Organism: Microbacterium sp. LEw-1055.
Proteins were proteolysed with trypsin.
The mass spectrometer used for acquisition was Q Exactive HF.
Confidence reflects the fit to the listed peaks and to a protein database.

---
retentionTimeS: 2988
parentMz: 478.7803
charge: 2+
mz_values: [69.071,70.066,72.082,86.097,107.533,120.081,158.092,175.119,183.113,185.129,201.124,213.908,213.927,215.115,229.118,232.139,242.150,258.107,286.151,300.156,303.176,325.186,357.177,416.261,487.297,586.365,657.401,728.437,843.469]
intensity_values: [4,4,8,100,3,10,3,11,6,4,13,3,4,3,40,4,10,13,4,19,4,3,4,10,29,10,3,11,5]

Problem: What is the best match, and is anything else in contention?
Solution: IDAAVAIAGR
Chance of being right: 0.99

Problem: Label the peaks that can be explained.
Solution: 86.10 [L/I immonium] | 229.12 [b(2)] | 487.30 [y(5)] | 300.16 [b(3)] | 258.11 [DAA internal] | 201.12 [a(2)] | 728.44 [y(8)] | 175.12 [y(1)] | 416.26 [y(4)] | 586.37 [y(6)] | 242.15 [AAV internal] | 72.08 [V immonium] | 843.47 [y(9)] | 232.14 [y(2)] | 185.13 [AI internal] | 286.15 [y(3)-NH3] | 357.18 [DAAV internal] | 303.18 [y(3)] | 657.40 [y(7)] | 158.09 [y(1)-NH3] | 215.12 [y(2)-NH3]

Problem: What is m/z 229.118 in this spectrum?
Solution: m/z 229.118 is b(2): the first 2 residues (ID), charge 1+.

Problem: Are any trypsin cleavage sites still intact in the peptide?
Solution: Missed cleavages: none.

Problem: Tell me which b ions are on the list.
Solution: b2 and b3.